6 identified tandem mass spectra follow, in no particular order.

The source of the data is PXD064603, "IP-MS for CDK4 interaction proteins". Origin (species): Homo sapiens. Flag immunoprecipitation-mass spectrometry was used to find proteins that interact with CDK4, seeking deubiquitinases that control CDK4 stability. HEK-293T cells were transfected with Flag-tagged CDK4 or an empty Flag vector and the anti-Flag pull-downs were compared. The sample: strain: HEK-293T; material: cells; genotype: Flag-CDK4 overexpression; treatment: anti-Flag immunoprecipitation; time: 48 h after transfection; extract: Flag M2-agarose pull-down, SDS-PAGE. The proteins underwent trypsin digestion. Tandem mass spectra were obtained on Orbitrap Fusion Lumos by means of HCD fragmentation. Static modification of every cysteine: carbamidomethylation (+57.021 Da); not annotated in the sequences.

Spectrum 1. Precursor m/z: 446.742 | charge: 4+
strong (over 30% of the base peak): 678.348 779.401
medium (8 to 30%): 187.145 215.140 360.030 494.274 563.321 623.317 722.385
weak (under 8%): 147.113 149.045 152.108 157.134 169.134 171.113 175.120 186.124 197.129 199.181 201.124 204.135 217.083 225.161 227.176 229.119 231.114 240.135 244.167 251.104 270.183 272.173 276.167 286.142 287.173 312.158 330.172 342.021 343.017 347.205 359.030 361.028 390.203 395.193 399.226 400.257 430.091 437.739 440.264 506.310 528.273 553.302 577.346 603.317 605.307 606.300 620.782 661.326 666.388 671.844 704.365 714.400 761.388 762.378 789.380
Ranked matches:
- AIEKLEEEQHALFAR (0.90)
Modifications: none
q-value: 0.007
Source protein: Isoform 4 of Inhibitor of nuclear factor kappa-B kinase-interacting protein (IKBIP, Q70UQ0-4)
Observed mass: 1782.939 Da
Assignments: 157.134 a2+ | 175.120 y1+ | 506.310 y4+ | 577.346 y5+ | 606.300 y10-H2O++ | 666.388 b6-H2O+ | 671.844 y11++ | 714.400 y6+ | 761.388 b13-NH3++

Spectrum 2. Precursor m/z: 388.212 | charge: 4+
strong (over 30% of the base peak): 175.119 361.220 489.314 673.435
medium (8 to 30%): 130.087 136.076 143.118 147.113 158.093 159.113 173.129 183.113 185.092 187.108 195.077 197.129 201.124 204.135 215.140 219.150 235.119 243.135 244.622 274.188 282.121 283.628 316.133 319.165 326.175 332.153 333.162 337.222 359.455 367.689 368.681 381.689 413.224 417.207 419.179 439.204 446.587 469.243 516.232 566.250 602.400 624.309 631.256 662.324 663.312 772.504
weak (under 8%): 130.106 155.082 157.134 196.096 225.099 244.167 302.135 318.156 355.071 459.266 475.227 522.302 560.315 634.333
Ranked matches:
- DPHSGHFVALKSVR (0.99)
Modifications: none
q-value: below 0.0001
Source protein: Cyclin-dependent kinase 4 (CDK4, P11802)
Observed mass: 1548.819 Da
Assignments: 158.093 y1-NH3+ | 175.119 y1+ | 185.092 a2+ | 195.077 b2-H2O+ | 274.188 y2+ | 282.121 HSG internal | 316.133 b6++ | 337.222 y6++ | 359.455 y13++++ | 361.220 y3+ | 419.179 HSGH internal | 439.204 b8++ | 446.587 y12+++ | 489.314 y4+ | 516.232 PHSGH internal | 602.400 y5+ | 631.256 b6+ | 673.435 y6+ | 772.504 y7+

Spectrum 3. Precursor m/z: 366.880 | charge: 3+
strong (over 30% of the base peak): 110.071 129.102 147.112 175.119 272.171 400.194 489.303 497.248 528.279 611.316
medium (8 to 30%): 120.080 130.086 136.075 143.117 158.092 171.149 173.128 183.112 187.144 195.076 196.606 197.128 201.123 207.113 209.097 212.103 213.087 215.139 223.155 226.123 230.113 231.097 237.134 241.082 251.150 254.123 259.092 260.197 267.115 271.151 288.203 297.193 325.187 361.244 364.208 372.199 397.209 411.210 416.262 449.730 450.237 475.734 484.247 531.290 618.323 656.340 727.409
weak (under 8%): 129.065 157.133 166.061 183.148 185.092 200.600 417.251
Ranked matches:
- NREPLGATIK (0.99)
Modifications: none
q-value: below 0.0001
Source protein: MAGUK p55 subfamily member 7 (MPP7, Q5T2T1)
Observed mass: 1097.618 Da
Assignments: 129.102 y1-H2O+ | 130.086 y1-NH3+ | 147.112 y1+ | 200.600 b3++ | 212.103 GAT-H2O internal | 230.113 GAT internal | 254.123 b2-NH3+ | 260.197 y2+ | 271.151 b2+ | 361.244 y3+ | 372.199 a3+ | 397.209 EPLG internal | 400.194 b3+ | 489.303 y5+ | 497.248 b4+

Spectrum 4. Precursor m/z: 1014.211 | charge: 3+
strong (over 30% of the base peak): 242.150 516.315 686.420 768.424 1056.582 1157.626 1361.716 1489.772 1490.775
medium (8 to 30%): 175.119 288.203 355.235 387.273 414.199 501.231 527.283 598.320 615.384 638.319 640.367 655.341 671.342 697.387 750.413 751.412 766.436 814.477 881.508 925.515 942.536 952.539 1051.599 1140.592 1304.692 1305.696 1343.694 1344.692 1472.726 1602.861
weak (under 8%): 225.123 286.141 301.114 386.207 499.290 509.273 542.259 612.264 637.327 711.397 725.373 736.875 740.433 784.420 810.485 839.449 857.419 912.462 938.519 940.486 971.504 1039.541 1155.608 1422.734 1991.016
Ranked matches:
- IQIGDQIIAVDGTNLQGFTNQQAVEVLR (0.99)
Modifications: none
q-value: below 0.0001
Source protein: Multiple PDZ domain protein (MPDZ, O75970)
Observed mass: 3039.611 Da
Assignments: 175.119 y1+ | 225.123 b2-NH3+ | 242.150 b2+ | 286.141 IGD internal | 288.203 y2+ | 301.114 GDQ internal | 355.235 b3+ | 387.273 y3+ | 414.199 QIGD internal | 499.290 y4-NH3+ | 509.273 b5-H2O+ | 516.315 y4+ | 527.283 b5+ | 615.384 y5+ | 637.327 b6-H2O+ | 638.319 b6-NH3+ | 655.341 b6+ | 686.420 y6+ | 736.875 y13-NH3++ | 740.433 a7+ | 750.413 b7-H2O+ | 768.424 b7+ | 814.477 y7+ | 881.508 b8+ | 925.515 y8-NH3+ | 942.536 y8+ | 952.539 b9+ | 1056.582 y9+ | 1140.592 y10-NH3+ | 1157.626 y10+ | 1304.692 y11+ | 1305.696 y11+ 13C | 1343.694 y25++ | 1344.692 y12-NH3+ | 1361.716 y12+ | 1489.772 y13+ | 1490.775 y13+ 13C | 1602.861 y14+

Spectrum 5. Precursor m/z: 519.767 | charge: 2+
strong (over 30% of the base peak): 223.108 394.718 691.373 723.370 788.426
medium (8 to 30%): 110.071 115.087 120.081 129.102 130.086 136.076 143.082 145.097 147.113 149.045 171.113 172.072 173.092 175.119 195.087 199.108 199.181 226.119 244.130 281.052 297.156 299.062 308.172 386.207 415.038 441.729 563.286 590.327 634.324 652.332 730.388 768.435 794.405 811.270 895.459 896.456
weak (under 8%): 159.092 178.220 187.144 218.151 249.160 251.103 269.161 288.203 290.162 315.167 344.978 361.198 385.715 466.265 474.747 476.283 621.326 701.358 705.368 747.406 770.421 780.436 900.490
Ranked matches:
- SYPTNSLTR (0.90)
Modifications: none
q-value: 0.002
Source protein: Semaphorin-6A (SEMA6A, Q9H2E6)
Observed mass: 1037.519 Da
Assignments: 136.076 Y immonium | 171.113 PT-CO internal | 175.119 y1+ | 199.108 PT internal | 223.108 a2+ | 251.103 b2+ | 385.715 y7-H2O++ | 386.207 y7-NH3++ | 394.718 y7++ | 476.283 y4+ | 590.327 y5+ | 691.373 y6+ | 770.421 y7-H2O+ | 788.426 y7+
Probably co-isolated: AATAAADFTAK, 2+, precursor 519.27. Ions: 143.082 b2+ | 147.113 y1+ | 218.151 y2+ | 244.130 b3+ | 315.167 b4+ | 466.265 y4+ | 652.332 y6+ | 723.370 y7+ | 794.405 y8+

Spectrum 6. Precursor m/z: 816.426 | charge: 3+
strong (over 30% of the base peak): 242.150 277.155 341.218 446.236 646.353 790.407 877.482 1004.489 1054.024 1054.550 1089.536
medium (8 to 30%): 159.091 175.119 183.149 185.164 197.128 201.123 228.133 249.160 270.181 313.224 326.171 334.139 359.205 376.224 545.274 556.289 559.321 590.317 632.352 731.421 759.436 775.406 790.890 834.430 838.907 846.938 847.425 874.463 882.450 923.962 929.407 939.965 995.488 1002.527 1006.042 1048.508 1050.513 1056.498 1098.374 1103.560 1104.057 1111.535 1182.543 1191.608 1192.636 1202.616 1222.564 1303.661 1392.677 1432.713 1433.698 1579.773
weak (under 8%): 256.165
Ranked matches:
- AGLVVEDALFETLPSDVREQMK (0.99)
Modifications: none
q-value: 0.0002
Source protein: Volume-regulated anion channel subunit LRRC8C (LRRC8C, Q8TDW0)
Observed mass: 2446.256 Da
Assignments: 242.150 b3+ | 270.181 GLV internal | 313.224 a4+ | 341.218 b4+ | 545.274 y9++ | 790.407 y13++ | 846.938 y14++ | 882.450 y15++ | 939.965 y16++ | 995.488 y17-H2O++ | 1004.489 y17++ | 1054.024 y18++ | 1089.536 y9+ | 1103.560 y19++ | 1104.057 y19++ 13C | 1202.616 y10+ | 1303.661 y11+ | 1432.713 y12+ | 1579.773 y13+